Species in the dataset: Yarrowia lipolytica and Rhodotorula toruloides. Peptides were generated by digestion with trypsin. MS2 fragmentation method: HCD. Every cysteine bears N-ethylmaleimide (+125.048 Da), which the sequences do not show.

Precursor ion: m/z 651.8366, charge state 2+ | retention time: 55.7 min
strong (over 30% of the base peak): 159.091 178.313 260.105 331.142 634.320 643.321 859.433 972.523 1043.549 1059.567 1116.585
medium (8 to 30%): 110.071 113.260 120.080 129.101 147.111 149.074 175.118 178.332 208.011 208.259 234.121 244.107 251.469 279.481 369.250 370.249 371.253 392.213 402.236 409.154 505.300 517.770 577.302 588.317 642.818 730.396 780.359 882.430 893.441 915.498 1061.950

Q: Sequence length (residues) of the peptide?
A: Length: 13 residues.

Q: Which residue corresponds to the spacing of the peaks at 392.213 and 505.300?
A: gap=113.087; residue=leucine or isoleucine (L/I); residue mass=113.084

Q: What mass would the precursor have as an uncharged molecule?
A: Result 1301.659 Da; calc: (m/z − 1.00728) × 2.

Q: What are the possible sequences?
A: WGSGPAELIGTSK
Chance of being right: 99%

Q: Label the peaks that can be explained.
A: 129.101 y1-H2O; 147.111 y1; 159.091 imm. W; 244.107 b2; 331.142 b3; 392.213 y4; 505.300 y5; 643.321 p-NH3 2+; 730.396 y7-NH3; 780.359 b8-H2O; 893.441 b9-H2O; 915.498 y9; 972.523 y10; 1059.567 y11; 1116.585 y12

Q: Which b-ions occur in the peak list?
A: b2 and b3.

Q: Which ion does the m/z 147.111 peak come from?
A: m/z 147.111 represents y1, namely the last residue (K), charge 1+.

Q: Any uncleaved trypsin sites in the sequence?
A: Count: 0.